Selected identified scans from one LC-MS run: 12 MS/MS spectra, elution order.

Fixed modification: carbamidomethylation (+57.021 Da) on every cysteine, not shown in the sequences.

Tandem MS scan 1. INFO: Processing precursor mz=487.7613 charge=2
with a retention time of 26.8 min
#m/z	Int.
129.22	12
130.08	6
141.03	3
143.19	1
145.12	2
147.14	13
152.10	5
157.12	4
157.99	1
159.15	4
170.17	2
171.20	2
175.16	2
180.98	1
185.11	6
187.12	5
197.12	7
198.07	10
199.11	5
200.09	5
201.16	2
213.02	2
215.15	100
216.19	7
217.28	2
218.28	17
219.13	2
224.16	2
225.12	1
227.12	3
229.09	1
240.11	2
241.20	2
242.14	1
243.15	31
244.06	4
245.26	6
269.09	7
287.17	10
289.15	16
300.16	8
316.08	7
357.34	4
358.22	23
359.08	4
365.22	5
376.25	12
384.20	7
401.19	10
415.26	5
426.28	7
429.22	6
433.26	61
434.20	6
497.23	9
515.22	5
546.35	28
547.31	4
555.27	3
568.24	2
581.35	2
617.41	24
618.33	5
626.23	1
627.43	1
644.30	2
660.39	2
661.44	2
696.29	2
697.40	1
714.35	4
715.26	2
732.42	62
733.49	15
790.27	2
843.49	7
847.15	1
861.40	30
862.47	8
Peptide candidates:
#1 LEDAIGSAAK 99%
Precursor mass error: +0.0 ppm | Protein's organism: Mycolicibacterium smegmatis
Assigned peaks: 147.14 y1, 218.28 y2, 289.15 y3, 376.25 y4, 433.26 y5, 546.35 y6, 617.41 y7, 732.42 y8, 861.40 y9, 243.15 b2, 358.22 b3, 429.22 b4, 129.22 y1-H2O, 415.26 y5-H2O, 714.35 y8-H2O, 843.49 y9-H2O, 581.35 b6-H2O, 215.15 a2, 401.19 a4, 359.08 b3+i, 434.20 y5+i, 547.31 y6+i, 618.33 y7+i, 715.26 y8-H2O+i, 733.49 y8+i, 862.47 y9+i

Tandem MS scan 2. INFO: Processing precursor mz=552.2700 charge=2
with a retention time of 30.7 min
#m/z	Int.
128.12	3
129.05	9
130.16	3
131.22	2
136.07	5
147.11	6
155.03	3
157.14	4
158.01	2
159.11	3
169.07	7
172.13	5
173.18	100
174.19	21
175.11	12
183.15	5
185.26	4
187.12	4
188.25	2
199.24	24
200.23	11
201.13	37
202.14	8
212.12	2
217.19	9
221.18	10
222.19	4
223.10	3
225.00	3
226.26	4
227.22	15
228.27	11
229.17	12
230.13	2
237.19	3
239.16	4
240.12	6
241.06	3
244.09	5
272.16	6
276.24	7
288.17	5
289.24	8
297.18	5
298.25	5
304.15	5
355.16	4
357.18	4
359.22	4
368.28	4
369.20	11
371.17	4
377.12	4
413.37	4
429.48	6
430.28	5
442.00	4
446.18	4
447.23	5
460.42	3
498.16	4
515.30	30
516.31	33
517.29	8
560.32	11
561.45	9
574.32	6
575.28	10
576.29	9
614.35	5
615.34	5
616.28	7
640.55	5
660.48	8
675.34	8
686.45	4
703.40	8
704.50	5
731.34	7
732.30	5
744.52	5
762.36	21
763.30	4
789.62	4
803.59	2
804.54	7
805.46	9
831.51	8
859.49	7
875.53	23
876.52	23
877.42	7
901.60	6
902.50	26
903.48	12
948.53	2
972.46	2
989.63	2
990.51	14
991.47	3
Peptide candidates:
#1 IDLSDNEAAR 90%
Precursor mass error: -0.0 ppm | Protein's organism: Mycolicibacterium smegmatis
Assigned peaks: 175.11 y1, 446.18 y4, 560.32 y5, 675.34 y6, 762.36 y7, 875.53 y8, 990.51 y9, 229.17 b2, 157.14 y1-H2O, 972.46 y9-H2O, 201.13 a2, 516.31 a5, 763.30 y7+i, 991.47 y9+i

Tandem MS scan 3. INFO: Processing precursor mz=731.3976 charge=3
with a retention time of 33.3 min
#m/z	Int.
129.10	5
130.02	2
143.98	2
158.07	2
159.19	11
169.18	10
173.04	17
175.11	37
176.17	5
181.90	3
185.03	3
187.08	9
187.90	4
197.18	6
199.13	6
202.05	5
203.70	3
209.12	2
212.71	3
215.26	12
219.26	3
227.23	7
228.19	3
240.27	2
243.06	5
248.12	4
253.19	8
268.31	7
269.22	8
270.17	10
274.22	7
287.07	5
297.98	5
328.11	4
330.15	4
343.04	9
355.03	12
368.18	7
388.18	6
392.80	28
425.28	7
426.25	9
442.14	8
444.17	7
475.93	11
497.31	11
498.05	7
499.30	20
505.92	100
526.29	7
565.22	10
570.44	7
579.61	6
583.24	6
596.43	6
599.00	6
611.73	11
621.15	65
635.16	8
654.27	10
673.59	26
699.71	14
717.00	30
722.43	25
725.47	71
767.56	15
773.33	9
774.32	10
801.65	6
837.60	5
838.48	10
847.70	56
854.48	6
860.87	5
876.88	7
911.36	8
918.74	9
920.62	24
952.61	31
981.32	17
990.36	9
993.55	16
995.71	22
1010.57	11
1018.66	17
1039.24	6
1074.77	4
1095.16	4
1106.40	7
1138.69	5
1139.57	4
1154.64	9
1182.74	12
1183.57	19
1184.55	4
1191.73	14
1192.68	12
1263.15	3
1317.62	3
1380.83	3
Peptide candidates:
#1 LTAGRPAVADTEPELATRPAR 99%
Precursor mass error: +0.0 ppm
Assigned peaks: 175.11 y1, 392.80 y7²⁺, 1010.57 y9, 505.92 y9²⁺, 570.44 y10²⁺, 621.15 y11²⁺, 215.26 b2, 596.43 b6, 837.60 b9, 952.61 b10, 1182.74 b12, 673.59 b20³⁺, 767.56 y7-NH3, 993.55 y9-NH3, 197.18 b2-H2O, 187.08 a2, 343.04 b4 or y3, 499.30 y4 or b5, 654.27 y6-NH3 or y19-H2O³⁺, 838.48 b17-H2O²⁺ or y16-H2O²⁺, 847.70 y16²⁺ or b17²⁺, 725.47 precursor-H2O³⁺

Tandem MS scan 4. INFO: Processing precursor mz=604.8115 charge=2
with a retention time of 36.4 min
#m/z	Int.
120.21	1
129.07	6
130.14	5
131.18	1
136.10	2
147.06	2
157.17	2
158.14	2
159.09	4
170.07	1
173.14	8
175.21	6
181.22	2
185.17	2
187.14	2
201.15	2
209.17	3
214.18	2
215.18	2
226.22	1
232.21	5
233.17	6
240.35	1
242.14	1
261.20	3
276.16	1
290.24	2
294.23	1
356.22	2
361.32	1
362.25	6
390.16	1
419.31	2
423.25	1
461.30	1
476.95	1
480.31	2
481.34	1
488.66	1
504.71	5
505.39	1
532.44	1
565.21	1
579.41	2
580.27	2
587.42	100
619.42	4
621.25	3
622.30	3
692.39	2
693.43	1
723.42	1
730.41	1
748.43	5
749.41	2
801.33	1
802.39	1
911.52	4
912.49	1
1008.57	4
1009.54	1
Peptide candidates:
#1 TVPYESLSGGAK 90%
Precursor mass error: -0.0 ppm | Protein's organism: Mycolicibacterium smegmatis
Assigned peaks: 147.06 y1, 419.31 y5, 619.42 y7, 748.43 y8, 911.52 y9, 1008.57 y10, 129.07 y1-H2O, 173.14 a2, 749.41 y8+i, 912.49 y9+i, 1009.54 y10+i

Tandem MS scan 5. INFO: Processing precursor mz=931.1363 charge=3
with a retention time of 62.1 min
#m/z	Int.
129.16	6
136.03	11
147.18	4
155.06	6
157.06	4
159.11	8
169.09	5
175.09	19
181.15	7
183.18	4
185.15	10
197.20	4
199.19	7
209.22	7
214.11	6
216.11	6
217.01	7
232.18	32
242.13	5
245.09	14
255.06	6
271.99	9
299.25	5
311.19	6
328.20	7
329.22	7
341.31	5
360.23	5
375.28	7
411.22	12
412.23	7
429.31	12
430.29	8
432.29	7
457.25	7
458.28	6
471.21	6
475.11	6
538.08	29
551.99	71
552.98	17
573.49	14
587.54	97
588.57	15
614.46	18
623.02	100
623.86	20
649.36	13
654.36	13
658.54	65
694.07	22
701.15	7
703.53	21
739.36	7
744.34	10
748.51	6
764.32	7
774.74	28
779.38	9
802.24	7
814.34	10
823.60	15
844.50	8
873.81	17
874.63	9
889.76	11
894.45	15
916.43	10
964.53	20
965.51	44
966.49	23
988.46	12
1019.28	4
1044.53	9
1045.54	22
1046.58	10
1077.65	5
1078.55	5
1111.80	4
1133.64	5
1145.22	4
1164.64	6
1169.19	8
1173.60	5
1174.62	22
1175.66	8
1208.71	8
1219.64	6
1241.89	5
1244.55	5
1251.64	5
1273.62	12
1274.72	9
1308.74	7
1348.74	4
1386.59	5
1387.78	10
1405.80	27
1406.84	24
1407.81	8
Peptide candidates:
#1 QRYDSLMAHAAAAPGSSLGQQIYVTR 99%
Precursor mass error: -0.0 ppm | Protein's organism: Mycolicibacterium smegmatis
Assigned peaks: 175.09 y1, 375.28 y3, 779.38 y6, 964.53 y8, 1077.65 y9, 1164.64 y10, 1251.64 y11, 1308.74 y12, 1405.80 y13, 703.53 y13²⁺, 774.74 y15²⁺, 894.45 b7, 965.51 b8, 551.99 b9²⁺, 1173.60 b10, 587.54 b10²⁺, 1244.55 b11, 623.02 b11²⁺, 658.54 b12²⁺, 1386.59 b13, 694.07 b13²⁺, 814.34 b16²⁺, 1387.78 y13-H2O, 136.03 imm Y, 966.49 b8+i, 1406.84 y13+i

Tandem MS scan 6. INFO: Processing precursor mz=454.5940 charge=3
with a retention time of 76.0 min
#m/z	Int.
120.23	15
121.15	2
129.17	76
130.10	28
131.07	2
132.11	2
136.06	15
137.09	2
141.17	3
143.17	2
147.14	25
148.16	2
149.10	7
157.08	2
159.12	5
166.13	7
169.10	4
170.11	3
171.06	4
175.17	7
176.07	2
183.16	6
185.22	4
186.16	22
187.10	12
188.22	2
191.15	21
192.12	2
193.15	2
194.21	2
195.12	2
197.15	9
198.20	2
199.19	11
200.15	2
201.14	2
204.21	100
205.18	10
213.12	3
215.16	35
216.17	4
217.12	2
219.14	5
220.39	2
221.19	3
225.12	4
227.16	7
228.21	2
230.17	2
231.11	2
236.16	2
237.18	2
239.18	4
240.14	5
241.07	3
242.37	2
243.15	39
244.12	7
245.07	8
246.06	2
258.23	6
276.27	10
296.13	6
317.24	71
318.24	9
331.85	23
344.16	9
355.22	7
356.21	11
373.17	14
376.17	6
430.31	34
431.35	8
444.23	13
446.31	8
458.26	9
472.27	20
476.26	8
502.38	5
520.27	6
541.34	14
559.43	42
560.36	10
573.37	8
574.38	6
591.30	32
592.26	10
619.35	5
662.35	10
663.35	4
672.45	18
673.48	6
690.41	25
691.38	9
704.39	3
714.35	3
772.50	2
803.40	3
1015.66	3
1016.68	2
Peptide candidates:
#1 AFKEDVLEILGK 99%
Precursor mass error: -0.0 ppm | Protein's organism: Mycolicibacterium smegmatis
Assigned peaks: 147.14 y1, 204.21 y2, 317.24 y3, 430.31 y4, 559.43 y5, 672.45 y6, 444.23 y8²⁺, 1015.66 y9, 219.14 b2, 476.26 b4, 591.30 b5, 690.41 b6, 803.40 b7, 129.17 y1-H2O, 186.16 y2-H2O, 541.34 y5-H2O, 191.15 a2, 120.23 imm F, 431.35 y4+i, 560.36 y5+i, 592.26 b5+i, 673.48 y6+i, 691.38 b6+i, 1016.68 y9+i

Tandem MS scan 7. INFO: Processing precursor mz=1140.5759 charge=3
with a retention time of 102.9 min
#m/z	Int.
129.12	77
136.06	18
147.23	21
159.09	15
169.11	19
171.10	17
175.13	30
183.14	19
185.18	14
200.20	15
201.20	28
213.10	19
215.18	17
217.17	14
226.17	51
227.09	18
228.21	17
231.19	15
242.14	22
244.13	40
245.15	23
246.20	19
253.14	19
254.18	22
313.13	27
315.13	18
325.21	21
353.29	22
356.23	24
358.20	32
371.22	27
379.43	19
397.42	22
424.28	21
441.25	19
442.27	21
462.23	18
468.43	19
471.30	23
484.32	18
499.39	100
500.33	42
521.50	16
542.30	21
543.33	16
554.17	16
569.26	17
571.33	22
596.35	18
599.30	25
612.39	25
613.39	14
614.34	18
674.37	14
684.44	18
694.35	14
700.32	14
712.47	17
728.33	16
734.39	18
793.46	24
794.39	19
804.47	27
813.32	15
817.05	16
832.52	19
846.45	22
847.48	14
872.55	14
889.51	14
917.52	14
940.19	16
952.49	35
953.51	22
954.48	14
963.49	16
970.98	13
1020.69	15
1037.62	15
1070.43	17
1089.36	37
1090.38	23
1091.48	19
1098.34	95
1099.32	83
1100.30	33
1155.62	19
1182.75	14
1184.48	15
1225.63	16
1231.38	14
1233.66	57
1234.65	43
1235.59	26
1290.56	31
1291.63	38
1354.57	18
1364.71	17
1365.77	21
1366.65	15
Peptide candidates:
#1 AFHDAGIEVILDVVYNHTAEGNHLGPTINFR 99%
Precursor mass error: +0.0 ppm | Protein's organism: Mycolicibacterium smegmatis
Assigned peaks: 175.13 y1, 804.47 y7, 917.52 y8, 1225.63 y11, 832.52 y15²⁺, 889.51 y16²⁺, 970.98 y17²⁺, 1020.69 y18²⁺, 1070.43 y19²⁺, 1184.48 y21²⁺, 1290.56 y23²⁺, 356.23 b3, 471.30 b4, 542.30 b5, 599.30 b6, 712.47 b7, 1098.34 b20²⁺, 1037.62 y9-NH3, 201.20 b2-H2O, 694.35 b7-H2O, 1089.36 b20-H2O²⁺, 136.06 imm Y

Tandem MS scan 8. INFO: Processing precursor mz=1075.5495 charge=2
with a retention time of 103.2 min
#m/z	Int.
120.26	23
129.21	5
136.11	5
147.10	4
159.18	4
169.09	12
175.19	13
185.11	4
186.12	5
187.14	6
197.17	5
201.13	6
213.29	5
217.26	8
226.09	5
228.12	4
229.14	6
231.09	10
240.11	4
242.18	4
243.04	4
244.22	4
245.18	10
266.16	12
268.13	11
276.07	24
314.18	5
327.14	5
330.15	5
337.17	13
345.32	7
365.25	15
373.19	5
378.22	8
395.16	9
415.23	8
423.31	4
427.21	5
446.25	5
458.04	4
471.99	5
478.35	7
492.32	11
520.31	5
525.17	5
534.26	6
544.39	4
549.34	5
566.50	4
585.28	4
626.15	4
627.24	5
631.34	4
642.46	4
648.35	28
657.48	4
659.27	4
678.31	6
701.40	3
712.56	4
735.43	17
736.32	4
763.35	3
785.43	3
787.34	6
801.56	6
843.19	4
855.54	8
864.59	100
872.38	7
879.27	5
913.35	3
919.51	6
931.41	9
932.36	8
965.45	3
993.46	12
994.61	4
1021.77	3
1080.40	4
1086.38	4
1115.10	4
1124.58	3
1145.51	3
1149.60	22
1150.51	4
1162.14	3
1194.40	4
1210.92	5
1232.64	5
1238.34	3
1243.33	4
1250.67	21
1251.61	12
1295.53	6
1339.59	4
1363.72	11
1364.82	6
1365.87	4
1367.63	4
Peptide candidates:
#1 GAFFPPAVLTGVTEDNPVYR 99%
Precursor mass error: +0.0 ppm
Assigned peaks: 175.19 y1, 534.26 y4, 648.35 y5, 763.35 y6, 993.46 y8, 1149.60 y10, 1250.67 y11, 1363.72 y12, 864.59 y16²⁺, 129.21 b2, 276.07 b3, 423.31 b4, 520.31 b5, 787.34 b8, 631.34 y5-NH3, 1232.64 y11-H2O, 395.16 a4, 492.32 a5, 120.26 imm F, 136.11 imm Y, 994.61 y8+i, 1150.51 y10+i, 1251.61 y11+i, 1364.82 y12+i

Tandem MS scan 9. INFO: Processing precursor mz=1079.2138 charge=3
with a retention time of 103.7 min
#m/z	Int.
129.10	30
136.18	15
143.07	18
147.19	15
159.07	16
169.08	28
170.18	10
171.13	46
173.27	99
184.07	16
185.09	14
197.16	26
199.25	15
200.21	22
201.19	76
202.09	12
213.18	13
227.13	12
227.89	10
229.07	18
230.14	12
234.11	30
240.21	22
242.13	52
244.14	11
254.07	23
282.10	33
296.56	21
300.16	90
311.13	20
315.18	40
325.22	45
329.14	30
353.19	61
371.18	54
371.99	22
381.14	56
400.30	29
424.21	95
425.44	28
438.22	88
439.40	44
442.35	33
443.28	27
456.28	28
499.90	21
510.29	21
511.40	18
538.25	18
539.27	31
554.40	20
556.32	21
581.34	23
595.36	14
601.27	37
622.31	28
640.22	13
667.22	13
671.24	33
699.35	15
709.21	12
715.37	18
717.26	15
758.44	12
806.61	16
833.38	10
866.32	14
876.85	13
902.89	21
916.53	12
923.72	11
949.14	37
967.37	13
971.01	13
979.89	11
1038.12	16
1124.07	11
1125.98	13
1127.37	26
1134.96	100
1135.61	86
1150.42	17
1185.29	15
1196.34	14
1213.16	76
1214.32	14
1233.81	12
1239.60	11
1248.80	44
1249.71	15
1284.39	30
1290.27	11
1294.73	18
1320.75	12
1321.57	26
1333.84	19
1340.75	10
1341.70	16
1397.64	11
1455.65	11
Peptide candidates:
#1 SIVAALDAAGVPVIEVTHGDGLGGSSFNYGFSK 99%
Precursor mass error: -0.0 ppm | Protein's organism: Mycolicibacterium smegmatis
Assigned peaks: 147.19 y1, 234.11 y2, 381.14 y3, 438.22 y4, 601.27 y5, 715.37 y6, 1150.42 y11, 866.32 y17²⁺, 979.89 y19²⁺, 1134.96 y22²⁺, 1397.64 y28²⁺, 201.19 b2, 300.16 b3, 371.18 b4, 442.35 b5, 129.10 y1-H2O, 353.19 b4-H2O, 424.21 b5-H2O, 136.18 imm Y

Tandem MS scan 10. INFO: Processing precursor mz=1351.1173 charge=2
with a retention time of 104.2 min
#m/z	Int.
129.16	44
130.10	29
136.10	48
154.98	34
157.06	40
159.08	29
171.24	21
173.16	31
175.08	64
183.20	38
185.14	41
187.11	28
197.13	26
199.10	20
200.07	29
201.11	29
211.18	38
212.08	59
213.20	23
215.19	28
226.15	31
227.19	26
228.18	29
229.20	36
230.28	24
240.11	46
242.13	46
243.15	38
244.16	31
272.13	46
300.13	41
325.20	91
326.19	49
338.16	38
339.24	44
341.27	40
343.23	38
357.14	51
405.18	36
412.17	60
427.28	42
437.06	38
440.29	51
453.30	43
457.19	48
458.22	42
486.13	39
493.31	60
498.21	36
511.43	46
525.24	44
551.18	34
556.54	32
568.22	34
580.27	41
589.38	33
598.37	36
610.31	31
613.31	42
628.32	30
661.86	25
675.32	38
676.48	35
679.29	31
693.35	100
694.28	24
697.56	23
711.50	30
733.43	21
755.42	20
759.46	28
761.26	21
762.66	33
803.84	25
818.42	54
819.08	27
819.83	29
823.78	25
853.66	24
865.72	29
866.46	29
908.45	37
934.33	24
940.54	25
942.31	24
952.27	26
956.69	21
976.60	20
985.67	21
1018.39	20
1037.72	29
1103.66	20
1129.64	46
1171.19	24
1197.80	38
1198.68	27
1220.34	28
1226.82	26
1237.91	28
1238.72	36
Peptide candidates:
#1 GITASVVSMPCVEWFESQPEEYR 90%
Precursor mass error: +0.0 ppm | Protein's organism: Mycolicibacterium smegmatis
Assigned peaks: 175.08 y1, 338.16 y2, 693.35 y5, 908.45 y7, 171.24 b2, 272.13 b3, 343.23 b4, 628.32 b7, 1103.66 b11, 157.06 y1-H2O, 325.20 b4-H2O, 412.17 b5-H2O, 610.31 b7-H2O, 1037.72 y16²⁺ or y8, 136.10 imm Y, 159.08 imm W, 694.28 y5+i

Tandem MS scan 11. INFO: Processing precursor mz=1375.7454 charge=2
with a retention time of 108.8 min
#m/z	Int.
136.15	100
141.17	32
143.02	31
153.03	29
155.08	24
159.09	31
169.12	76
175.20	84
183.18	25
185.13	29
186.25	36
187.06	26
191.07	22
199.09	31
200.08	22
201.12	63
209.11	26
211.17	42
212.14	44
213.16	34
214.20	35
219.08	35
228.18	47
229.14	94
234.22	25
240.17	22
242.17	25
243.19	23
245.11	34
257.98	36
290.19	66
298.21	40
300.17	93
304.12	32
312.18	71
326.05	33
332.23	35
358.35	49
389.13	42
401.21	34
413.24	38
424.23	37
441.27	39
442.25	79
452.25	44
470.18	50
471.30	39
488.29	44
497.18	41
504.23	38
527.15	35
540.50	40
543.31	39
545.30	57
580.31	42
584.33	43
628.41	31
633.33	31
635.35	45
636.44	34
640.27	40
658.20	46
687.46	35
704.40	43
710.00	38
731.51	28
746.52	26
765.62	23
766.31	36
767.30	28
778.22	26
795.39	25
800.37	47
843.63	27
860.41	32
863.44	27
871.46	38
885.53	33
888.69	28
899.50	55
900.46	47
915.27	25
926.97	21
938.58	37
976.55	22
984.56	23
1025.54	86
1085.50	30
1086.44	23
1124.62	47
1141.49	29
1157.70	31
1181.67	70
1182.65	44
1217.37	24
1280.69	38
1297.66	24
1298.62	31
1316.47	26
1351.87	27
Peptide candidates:
#1 YNVANAALAVALLDAVGVSPEQAAPGLR 90%
Precursor mass error: -0.0 ppm | Protein's organism: Mycolicibacterium smegmatis
Assigned peaks: 175.20 y1, 442.25 y4, 584.33 y6, 938.58 y9, 1025.54 y10, 1124.62 y11, 1181.67 y12, 1280.69 y13, 1351.87 y14, 633.33 b6, 704.40 b7, 424.23 y4-H2O, 800.37 b8-NH3, 871.46 b9-NH3, 1182.65 y12+i

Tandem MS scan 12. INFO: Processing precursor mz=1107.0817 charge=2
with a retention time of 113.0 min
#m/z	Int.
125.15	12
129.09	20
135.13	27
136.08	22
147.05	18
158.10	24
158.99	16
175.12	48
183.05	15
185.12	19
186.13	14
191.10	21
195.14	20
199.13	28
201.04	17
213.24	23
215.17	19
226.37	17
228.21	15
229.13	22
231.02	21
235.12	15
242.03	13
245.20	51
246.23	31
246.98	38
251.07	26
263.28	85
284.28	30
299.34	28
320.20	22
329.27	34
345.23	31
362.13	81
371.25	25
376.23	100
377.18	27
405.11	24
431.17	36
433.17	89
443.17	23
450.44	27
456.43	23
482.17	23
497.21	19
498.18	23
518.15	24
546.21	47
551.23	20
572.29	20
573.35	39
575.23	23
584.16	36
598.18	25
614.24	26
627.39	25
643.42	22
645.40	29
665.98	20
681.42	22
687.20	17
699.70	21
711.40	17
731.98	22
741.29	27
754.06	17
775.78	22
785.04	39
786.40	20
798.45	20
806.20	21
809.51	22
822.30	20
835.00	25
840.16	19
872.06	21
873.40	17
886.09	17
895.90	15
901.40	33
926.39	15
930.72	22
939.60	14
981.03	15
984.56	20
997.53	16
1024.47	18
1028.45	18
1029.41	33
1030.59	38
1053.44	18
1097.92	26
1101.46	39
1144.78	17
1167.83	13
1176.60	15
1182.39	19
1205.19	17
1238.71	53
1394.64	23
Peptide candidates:
#1 DFVALVSSGVHAETEVGVLQR 99%
Precursor mass error: +0.0 ppm | Protein's organism: Mycolicibacterium smegmatis
Assigned peaks: 175.12 y1, 572.29 y5, 901.40 y8, 1030.59 y9, 1101.46 y10, 1238.71 y11, 1394.64 y13, 785.04 y15²⁺, 263.28 b2, 362.13 b3, 433.17 b4, 546.21 b5, 645.40 b6, 158.10 y1-NH3, 497.21 y4-H2O, 245.20 b2-H2O, 627.39 b6-H2O, 235.12 a2, 405.11 a4, 1097.92 precursor-H2O²⁺

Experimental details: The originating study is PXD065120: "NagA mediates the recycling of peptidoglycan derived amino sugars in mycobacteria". This sample is of Mycolicibacterium smegmatis origin. Digested with trypsin. The mass spectrometer was Orbitrap Fusion. The fragment scans are low resolution (about ±0.5 m/z).